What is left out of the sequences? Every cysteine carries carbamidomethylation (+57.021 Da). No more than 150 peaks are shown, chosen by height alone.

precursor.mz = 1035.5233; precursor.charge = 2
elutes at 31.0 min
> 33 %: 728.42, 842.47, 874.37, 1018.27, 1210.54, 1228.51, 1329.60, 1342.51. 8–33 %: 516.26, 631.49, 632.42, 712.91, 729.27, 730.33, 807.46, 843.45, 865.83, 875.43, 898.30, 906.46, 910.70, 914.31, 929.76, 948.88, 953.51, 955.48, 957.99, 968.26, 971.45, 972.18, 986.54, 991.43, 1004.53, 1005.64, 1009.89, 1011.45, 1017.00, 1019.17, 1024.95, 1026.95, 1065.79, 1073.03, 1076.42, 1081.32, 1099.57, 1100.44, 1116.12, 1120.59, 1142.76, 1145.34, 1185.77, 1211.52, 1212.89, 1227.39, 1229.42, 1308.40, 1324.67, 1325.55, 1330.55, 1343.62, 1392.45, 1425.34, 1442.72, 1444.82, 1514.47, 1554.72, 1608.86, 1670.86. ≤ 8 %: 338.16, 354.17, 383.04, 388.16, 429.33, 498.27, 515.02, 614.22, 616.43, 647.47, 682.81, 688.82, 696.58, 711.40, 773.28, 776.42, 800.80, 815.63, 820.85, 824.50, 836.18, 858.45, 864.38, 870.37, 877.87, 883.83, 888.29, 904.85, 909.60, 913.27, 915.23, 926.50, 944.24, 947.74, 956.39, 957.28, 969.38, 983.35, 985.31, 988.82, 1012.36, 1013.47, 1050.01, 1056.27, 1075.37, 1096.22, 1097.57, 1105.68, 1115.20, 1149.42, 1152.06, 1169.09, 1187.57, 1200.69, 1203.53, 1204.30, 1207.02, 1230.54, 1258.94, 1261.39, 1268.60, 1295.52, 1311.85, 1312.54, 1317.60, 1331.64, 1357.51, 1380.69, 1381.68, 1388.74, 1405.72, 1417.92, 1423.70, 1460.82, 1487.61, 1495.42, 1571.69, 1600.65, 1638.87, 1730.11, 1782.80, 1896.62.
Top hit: IEAGQEITEGSINPN[Deamidated]DILR [confident]
Modified residues: deamidation on N15
Chemical formula: C87H144N24O34
Monoisotopic mass: 2069.0277 Da
Precursor error: +2.1 ppm
Share of listed intensity explained: 39%
Bond coverage: 10 of 18
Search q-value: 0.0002
Species: Eubacterium limosum
Observed mass: 2069.032 Da
Residues whose order the peaks leave open: I1-Q5, G10-S11, I12-N13, D16-I17, L18-R19
What each peak is: y4 at 516.26; y5 +N[Deamidated] at 631.49; y6 +P at 728.42; y8 +IN at 955.48; y10 +GS at 1099.57; y11 +E at 1228.51; y12 +T at 1329.60; y13 +I at 1442.72; y14 +E at 1571.69; b9 at 971.45; b13 at 1342.51; b15 +PN[Deamidated] at 1554.72; b17 +DI at 1782.80; y4-H2O at 498.27; y5-NH3 at 614.22; y6-NH3 at 711.40; y12-NH3 at 1312.54; b9-H2O at 953.51; b10-NH3 at 1011.45; b11-H2O at 1097.57; b12-H2O at 1210.54; b13-H2O at 1324.67; y7 or b8 at 842.47; y5 13C at 632.42; y6 13C at 729.27; y8 13C at 956.39; b10-NH3 13C at 1012.36; y10 13C at 1100.44; b12-H2O 13C at 1211.52; y11 13C at 1229.42; y12 13C at 1330.55; b13 13C at 1343.62

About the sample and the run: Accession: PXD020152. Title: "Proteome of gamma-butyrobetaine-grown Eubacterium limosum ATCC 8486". The material is from Eubacterium limosum. The sample: strain: ATCC 8486; genome: CP019962.1; material: cells; treatment: gamma-butyrobetaine as growth substrate; dose: 50 mM; medium: defined anaerobic low salt medium. Digestion: trypsin. Spectra were acquired on Orbitrap Fusion. The fragment scans are low resolution (about ±0.5 m/z).